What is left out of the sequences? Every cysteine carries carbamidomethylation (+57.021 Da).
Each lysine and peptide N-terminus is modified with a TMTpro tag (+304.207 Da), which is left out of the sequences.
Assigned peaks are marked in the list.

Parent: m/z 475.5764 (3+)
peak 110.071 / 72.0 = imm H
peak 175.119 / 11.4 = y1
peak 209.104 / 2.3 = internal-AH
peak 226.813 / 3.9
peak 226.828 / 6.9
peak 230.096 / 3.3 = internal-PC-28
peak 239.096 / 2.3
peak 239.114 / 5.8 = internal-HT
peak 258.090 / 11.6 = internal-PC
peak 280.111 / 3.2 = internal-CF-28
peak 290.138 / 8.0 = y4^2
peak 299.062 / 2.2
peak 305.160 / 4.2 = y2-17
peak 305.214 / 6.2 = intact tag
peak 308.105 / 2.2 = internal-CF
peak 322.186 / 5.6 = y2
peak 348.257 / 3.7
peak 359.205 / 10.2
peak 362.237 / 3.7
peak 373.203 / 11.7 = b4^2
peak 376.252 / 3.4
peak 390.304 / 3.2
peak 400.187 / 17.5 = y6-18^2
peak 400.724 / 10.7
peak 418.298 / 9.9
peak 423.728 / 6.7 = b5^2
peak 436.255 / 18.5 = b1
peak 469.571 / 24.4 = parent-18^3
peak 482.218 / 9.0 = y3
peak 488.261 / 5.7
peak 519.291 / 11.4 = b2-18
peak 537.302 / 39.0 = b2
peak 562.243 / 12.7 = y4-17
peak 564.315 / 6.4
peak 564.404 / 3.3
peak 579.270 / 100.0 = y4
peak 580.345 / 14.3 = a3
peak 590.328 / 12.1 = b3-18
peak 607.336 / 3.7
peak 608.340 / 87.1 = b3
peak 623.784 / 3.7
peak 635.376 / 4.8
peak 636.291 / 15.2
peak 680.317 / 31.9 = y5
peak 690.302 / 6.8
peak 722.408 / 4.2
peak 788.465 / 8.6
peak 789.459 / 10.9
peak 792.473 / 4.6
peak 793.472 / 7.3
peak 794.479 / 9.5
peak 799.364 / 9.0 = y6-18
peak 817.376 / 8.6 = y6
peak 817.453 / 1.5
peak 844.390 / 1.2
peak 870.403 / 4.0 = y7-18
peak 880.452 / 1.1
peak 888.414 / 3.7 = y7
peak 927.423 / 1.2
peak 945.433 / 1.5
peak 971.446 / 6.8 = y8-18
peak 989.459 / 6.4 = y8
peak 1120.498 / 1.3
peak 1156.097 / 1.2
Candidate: MTAHTPCFR
Confidence: 99%
Molecular formula: C55[13C]7H98N16[15N]2O16S2; Calculated monoisotopic mass: 1423.7025 Da; Mass error: +3.4 ppm; Measured neutral mass: 1423.707 Da; Order taken from the database: none

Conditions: The proteins were cleaved with trypsin. The instrument in this experiment was Orbitrap Fusion Lumos.